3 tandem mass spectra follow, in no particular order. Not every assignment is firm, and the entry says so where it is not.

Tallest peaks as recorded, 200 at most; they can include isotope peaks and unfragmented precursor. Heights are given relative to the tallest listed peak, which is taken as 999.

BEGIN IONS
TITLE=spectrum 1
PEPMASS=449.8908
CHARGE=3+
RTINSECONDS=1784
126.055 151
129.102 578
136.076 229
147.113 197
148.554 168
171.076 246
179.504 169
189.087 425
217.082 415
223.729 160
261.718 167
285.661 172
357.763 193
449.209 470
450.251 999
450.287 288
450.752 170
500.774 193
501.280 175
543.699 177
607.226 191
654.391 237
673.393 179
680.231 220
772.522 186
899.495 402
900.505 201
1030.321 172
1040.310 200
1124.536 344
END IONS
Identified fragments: -
Call: unknown

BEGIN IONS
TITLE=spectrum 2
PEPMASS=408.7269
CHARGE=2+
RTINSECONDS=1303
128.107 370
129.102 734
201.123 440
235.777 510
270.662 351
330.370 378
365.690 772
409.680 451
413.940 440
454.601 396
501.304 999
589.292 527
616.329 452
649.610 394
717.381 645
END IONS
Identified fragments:
- 501.30: y5+
- 616.33: y6+ +D
- 717.38: y7+ +T
- 201.12: b2+ +VT
- 129.10: y1-H2O+
Call: VTDPSVAK - 80%

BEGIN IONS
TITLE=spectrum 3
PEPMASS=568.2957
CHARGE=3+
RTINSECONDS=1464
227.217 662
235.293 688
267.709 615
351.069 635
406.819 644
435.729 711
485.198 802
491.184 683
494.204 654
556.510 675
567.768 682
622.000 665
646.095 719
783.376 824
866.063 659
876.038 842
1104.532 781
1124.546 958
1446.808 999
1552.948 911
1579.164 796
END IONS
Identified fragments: -
Call: no peptide assigned

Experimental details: Taxonomy: Homo sapiens. The study maps the protein interaction network of the spliceosome assembly factor PAXBP1 in HEK293T cells to understand how it mediates spliceosome assembly and alternative splicing. Recorded for this sample: strain: HEK293T; material: cells; extract: in-gel tryptic digest of gel slices. The sample was digested using trypsin. Instrument: Orbitrap Fusion, HCD.